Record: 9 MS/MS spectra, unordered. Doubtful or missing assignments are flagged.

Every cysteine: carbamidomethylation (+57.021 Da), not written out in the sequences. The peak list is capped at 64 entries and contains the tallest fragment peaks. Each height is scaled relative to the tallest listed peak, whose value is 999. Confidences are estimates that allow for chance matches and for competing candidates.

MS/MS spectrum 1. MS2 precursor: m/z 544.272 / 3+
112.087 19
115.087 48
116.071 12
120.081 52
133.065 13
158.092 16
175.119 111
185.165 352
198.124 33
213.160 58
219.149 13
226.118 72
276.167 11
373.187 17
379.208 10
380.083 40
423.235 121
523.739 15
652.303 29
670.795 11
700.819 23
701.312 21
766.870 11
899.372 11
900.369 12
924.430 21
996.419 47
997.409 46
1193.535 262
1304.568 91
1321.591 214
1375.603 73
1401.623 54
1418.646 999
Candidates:
* VIPQFMLQGGDFTR plus a sodium ion in place of a proton (+21.982 Da), site not determined - 0.90
Identified fragments: 1418.65: y(12), 185.17: a(2), 1193.54: y(10), 1321.59: y(11), 423.24: y(3), 175.12: y(1), 1304.57: y(11)-NH3, 226.12: internal-PQ, 213.16: b(2), 1401.62: y(12)-NH3, 120.08: immonium F, 198.12: internal-PQ-CO, 652.30: y(11)-H2O 2+, 700.82: y(12)-H2O 2+, 701.31: y(12)-NH3 2+, 112.09: immonium R-NH3, 373.19: internal-PQF, 158.09: y(1)-NH3, 523.74: y(9) 2+, 276.17: y(2)

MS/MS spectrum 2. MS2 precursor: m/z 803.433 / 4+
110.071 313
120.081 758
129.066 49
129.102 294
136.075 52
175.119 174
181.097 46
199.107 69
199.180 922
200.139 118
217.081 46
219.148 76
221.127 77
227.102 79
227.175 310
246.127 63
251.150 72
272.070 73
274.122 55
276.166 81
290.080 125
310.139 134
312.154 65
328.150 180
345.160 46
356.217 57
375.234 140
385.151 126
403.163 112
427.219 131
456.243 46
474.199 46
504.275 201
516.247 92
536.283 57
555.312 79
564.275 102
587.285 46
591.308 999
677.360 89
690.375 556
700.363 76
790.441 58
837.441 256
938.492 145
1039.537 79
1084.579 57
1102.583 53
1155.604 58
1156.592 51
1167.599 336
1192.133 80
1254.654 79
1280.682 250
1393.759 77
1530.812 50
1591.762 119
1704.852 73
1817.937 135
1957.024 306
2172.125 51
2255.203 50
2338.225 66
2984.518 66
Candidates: no confident match

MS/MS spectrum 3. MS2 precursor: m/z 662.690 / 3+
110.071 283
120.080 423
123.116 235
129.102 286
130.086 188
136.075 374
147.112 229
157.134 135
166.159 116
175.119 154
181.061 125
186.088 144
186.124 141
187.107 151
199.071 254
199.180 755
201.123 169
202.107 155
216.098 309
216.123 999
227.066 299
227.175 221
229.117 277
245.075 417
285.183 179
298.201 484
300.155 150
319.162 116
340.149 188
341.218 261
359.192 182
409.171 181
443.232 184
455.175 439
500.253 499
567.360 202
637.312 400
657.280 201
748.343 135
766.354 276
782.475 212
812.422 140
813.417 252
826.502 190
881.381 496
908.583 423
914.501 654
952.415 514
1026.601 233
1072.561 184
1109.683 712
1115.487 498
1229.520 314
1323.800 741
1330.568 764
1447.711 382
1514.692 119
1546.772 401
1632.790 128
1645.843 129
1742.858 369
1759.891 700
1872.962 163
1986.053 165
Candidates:
* IINVVGEPIDERGPINTK with a sodium ion in place of a proton (+21.982 Da) (unlocalised) - 0.40
Identified fragments: 199.18: a(2), 1759.89: y(16), 914.50: y(8), 1546.77: y(14), 1447.71: y(13), 1742.86: y(16)-NH3, 129.10: y(1)-H2O, 341.22: b(3), 147.11: y(1), 227.18: b(2), 130.09: y(1)-NH3, 1072.56: b(10), 1986.05: precursor, 1872.96: y(17), 1645.84: y(15)

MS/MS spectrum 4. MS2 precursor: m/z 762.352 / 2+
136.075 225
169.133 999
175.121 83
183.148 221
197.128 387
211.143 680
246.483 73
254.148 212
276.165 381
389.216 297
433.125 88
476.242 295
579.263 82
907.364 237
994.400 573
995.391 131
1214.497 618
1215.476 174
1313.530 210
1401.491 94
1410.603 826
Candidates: no confident match

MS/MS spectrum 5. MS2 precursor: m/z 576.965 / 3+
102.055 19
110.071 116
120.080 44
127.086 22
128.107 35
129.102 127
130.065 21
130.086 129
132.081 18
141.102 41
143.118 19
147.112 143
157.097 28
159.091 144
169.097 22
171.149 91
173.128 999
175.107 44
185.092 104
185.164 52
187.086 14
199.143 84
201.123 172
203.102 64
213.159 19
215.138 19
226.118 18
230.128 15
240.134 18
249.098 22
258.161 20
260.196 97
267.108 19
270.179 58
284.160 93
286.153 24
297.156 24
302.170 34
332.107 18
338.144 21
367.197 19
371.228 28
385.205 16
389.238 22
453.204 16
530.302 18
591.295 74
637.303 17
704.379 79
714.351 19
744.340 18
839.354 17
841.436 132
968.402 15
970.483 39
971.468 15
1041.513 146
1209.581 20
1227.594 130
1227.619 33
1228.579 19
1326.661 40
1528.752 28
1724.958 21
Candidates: no reliable match

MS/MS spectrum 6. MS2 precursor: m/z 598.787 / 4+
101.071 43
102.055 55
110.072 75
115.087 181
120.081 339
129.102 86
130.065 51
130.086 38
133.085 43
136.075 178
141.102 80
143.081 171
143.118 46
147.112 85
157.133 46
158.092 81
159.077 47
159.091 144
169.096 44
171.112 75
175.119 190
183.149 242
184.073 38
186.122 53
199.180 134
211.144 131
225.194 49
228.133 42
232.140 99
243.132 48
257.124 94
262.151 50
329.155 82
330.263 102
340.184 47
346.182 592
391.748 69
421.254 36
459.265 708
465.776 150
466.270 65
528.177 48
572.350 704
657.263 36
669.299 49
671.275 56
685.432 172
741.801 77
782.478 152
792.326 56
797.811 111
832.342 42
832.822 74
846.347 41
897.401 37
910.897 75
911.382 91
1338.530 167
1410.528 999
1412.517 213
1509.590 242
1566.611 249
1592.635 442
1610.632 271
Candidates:
* AANVPIEWESCDVTPLLINGR and a calcium ion in place of two protons (+37.947 Da), position not fixed by the fragments - 0.90
Identified fragments: 1410.53: b(12), 459.27: y(4), 572.35: y(5), 346.18: y(3), 1592.64: b(14)-H2O, 1610.63: b(14), 1509.59: b(13), 183.15: internal-PI-CO, 175.12: y(1), 115.09: a(2), 685.43: y(6), 143.08: b(2), 782.48: y(7), 159.09: immonium W, 211.14: internal-PI, 232.14: y(2), 257.12: b(3), 329.16: y(3)-NH3, 158.09: y(1)-NH3, 391.75: y(7) 2+, 102.06: immonium E, 228.13: internal-IN

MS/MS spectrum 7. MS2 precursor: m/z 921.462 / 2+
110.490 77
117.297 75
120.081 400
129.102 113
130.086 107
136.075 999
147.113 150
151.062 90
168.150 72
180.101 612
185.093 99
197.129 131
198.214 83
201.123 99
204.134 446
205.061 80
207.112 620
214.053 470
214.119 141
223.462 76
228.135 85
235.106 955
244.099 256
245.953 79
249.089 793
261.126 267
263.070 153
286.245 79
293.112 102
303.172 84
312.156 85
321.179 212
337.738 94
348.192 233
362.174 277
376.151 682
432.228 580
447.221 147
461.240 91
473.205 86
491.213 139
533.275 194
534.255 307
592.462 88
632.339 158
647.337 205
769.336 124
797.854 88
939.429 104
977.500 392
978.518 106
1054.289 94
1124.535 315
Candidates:
* TM[Oxidation]LELLNQLDGFESSK isolated at M+1 - 0.65
Identified fragments: 249.09: b(2), 120.08: immonium F, 1124.54: y(10), 362.17: b(3), 321.18: y(3), 147.11: y(1), 491.21: b(4), 769.34: y(7), 129.10: y(1)-H2O, 130.09: y(1)-NH3, 185.09: b(2)-CH4SO, 473.21: b(4)-H2O, 303.17: y(3)-H2O

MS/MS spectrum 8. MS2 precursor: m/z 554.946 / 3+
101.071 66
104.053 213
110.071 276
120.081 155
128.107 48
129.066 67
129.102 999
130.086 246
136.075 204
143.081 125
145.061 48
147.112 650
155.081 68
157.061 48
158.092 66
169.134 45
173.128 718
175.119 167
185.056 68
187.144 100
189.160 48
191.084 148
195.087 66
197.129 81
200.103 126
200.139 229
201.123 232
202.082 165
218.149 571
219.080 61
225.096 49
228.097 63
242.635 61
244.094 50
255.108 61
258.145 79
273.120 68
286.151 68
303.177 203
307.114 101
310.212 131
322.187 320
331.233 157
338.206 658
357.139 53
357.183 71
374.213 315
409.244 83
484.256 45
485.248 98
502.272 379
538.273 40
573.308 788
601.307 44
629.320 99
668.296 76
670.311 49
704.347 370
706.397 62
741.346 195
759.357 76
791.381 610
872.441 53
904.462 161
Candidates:
* AKN[Deamidated]GAGSATLSMAQAGAR - 0.90
Identified fragments: 573.31: y(6), 791.38: y(8), 502.27: y(5), 704.35: y(7), 374.21: y(4), 200.14: b(2), 104.05: immonium M, 303.18: y(3), 741.35: b(9)-H2O, 175.12: y(1), 904.46: y(9), 200.10: internal-AGA, 485.25: y(5)-NH3, 759.36: b(9), 357.18: y(4)-NH3, 273.12: internal-GAGS, 286.15: y(3)-NH3, 101.07: immonium Q, 158.09: y(1)-NH3, 872.44: b(10), 244.09: internal-N[Deamidated]GA

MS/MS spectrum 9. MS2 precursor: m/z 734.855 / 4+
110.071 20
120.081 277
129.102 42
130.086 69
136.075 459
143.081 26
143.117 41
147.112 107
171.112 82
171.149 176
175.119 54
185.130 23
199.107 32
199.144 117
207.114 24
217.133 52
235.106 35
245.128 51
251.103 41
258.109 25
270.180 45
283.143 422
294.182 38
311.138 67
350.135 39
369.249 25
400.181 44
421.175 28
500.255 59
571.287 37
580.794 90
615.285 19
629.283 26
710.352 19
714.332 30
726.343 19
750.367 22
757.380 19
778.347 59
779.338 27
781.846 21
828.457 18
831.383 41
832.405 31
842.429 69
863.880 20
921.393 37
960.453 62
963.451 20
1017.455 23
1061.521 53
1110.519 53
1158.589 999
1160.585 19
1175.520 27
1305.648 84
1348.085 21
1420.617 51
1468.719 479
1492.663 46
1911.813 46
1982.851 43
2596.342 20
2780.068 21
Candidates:
* VVAIN[Deamidated]DPFIAPEYASYMFKYDSTHR isolated at M+1 - 0.75
Identified fragments: 136.08: immonium Y, 120.08: immonium F, 171.15: a(2), 199.14: b(2), 778.35: y(6), 500.26: y(4), 175.12: y(1), 270.18: b(3), 207.11: y(3) 2+, 110.07: immonium H, 615.29: y(5)

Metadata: The sample analysed here came from Saccharomycopsis capsularis. Protease used: trypsin. The measurements were made on Q Exactive. Fragments with a clear isotope pattern were recalculated as singly charged ions.